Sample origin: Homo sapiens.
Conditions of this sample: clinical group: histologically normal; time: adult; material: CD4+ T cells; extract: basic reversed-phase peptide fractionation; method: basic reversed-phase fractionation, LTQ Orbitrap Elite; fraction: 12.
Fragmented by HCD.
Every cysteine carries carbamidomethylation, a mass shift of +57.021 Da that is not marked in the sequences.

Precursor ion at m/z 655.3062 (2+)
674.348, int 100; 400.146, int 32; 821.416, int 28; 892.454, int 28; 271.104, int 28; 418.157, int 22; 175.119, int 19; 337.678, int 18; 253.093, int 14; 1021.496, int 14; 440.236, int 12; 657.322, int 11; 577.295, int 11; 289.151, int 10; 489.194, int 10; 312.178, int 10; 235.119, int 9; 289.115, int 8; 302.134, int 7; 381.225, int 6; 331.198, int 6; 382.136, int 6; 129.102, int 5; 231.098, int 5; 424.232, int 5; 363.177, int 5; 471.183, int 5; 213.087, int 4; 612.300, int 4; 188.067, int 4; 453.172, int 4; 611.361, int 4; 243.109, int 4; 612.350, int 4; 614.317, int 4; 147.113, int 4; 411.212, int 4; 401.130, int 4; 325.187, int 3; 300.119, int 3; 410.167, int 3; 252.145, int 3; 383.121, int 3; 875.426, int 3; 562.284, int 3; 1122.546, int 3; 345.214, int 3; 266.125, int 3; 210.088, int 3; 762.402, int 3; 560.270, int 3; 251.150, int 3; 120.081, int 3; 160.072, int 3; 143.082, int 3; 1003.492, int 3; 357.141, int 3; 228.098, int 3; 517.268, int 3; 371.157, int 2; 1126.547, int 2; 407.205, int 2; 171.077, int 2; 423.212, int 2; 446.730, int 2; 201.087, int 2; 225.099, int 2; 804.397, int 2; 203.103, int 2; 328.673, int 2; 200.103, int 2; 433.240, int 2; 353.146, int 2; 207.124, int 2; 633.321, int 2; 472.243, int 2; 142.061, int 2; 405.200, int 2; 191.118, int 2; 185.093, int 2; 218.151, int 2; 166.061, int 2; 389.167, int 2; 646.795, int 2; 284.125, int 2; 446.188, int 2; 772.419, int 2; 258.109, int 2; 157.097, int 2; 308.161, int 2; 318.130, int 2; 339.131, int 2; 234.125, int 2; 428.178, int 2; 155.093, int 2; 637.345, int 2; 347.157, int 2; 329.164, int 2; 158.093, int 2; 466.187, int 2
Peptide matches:
#1 [Carbamyl]-GSTEAFPHQHR (near certain)
PTMs: carbamylation on the N-terminus
Formula: C55H80N20O18
Calculated monoisotopic mass: 1308.5959 Da
Precursor error: +1.5 ppm
Cleavages seen: 9 of 10
Species: Homo sapiens
Order not fixed by the main ion series: G1-S2
Fragment annotation: 175.119 y1; 312.178 y2; 440.236 y3; 577.295 y4; 674.348 y5; 337.678 y5 2+; 821.416 y6; 411.212 y6 2+; 892.454 y7; 446.730 y7 2+; 1021.496 y8; 1122.546 y9; 188.067 b2; 289.115 b3; 418.157 b4; 489.194 b5; 158.093 y1-NH3; 423.212 y3-NH3; 560.270 y4-NH3; 657.322 y5-NH3; 329.164 y5-NH3 2+; 804.397 y6-NH3; 875.426 y7-NH3; 1003.492 y8-H2O; 271.104 b3-H2O; 400.146 b4-H2O; 471.183 b5-H2O; 160.072 a2; 646.795 precursor-NH3 2+; 201.087 int EA; 203.103 int TE-CO; 207.124 int PH-CO; 213.087 int TE-H2O; 231.098 int TE; 235.119 int PH; 266.125 int HQ; 284.125 int TEA-H2O; 300.119 int STE-H2O; 302.134 int TEA; 318.130 int STE; 363.177 int PHQ; 389.167 int STEA; 120.081 immonium F